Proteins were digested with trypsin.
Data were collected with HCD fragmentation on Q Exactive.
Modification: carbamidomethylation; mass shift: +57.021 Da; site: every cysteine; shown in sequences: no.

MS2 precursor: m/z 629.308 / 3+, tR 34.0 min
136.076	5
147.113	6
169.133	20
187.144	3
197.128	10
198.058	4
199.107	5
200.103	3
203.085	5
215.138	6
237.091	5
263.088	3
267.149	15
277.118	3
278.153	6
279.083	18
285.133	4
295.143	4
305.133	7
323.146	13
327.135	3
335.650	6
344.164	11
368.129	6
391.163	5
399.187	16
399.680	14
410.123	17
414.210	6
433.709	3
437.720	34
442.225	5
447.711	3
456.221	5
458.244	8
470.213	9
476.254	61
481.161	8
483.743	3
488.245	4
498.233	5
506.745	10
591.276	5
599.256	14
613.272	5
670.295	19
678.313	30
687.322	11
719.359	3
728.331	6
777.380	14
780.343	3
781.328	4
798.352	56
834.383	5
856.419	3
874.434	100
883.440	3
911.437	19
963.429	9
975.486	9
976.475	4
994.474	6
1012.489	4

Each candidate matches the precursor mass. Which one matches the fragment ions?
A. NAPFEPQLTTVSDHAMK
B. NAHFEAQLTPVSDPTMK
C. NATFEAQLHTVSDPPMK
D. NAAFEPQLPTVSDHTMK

B, that is, NAHFEAQLTPVSDPTMK.

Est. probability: 0.99
Explained peaks: 147.113: y1; 278.153: y2; 476.254: y4; 591.276: y5; 678.313: y6; 777.380: y7; 874.434: y8; 437.720: y8++; 975.486: y9; 488.245: y9++; 323.146: b3; 470.213: b4; 599.256: b5; 670.295: b6; 335.650: b6++; 798.352: b7; 399.680: b7++; 911.437: b8; 456.221: b8++; 1012.489: b9; 506.745: b9++; 458.244: y4-H2O; 856.419: y8-H2O; 305.133: b3-H2O; 327.135: b6-NH3++; 780.343: b7-H2O; 781.328: b7-NH3; 391.163: b7-NH3++; 447.711: b8-NH3++; 994.474: b9-H2O; 498.233: b9-NH3++; 883.440: a8; 169.133: internal PV-CO; 187.144: internal LT-CO; 197.128: internal PV; 199.107: internal TP; 200.103: internal AQ; 215.138: internal LT; 277.118: internal FE; 285.133: internal HF; 399.187: internal PVSD